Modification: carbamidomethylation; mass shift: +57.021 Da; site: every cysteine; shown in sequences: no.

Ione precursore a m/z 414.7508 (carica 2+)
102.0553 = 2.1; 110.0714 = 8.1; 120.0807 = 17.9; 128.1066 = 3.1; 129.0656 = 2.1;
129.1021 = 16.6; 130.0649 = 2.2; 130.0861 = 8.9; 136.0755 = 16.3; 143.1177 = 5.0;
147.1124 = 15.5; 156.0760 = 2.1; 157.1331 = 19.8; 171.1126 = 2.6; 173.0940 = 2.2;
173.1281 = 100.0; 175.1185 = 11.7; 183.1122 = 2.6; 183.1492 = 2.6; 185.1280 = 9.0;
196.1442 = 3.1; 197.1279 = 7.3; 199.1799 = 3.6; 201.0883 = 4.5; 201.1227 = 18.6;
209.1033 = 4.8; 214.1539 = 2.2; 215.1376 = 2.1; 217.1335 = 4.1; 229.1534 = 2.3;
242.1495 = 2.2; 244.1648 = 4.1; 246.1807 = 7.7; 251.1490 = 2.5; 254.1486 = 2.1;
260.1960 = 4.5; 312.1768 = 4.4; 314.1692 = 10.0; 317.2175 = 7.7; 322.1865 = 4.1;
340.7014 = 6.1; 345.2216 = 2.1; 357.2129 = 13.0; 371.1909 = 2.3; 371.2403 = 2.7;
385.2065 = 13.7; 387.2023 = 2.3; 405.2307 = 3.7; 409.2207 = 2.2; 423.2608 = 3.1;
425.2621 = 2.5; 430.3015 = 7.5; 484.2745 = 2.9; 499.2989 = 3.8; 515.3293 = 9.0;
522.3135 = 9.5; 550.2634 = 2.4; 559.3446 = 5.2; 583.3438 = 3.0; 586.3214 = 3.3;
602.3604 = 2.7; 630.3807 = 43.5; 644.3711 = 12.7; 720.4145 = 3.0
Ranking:
  ALEGLVAR [confident]
Chemical formula: C36H65N11O11
Monoisotopic mass: 827.4865 Da
Precursor mass error: +0.7 ppm
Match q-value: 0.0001
Precursor neutral mass: 827.487 Da
Peak labels:
175.1185 → y1
345.2216 → y3
515.3293 → y5
644.3711 → y6
185.1280 → b2
314.1692 → b3
371.1909 → b4
484.2745 → b5
583.3438 → b6
157.1331 → a2
102.0553 → E immonium

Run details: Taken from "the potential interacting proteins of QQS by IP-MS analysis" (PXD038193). The analysed material came from Arabidopsis thaliana. The proteins had been digested by trypsin. Fragment spectra were generated by HCD and measured on LTQ.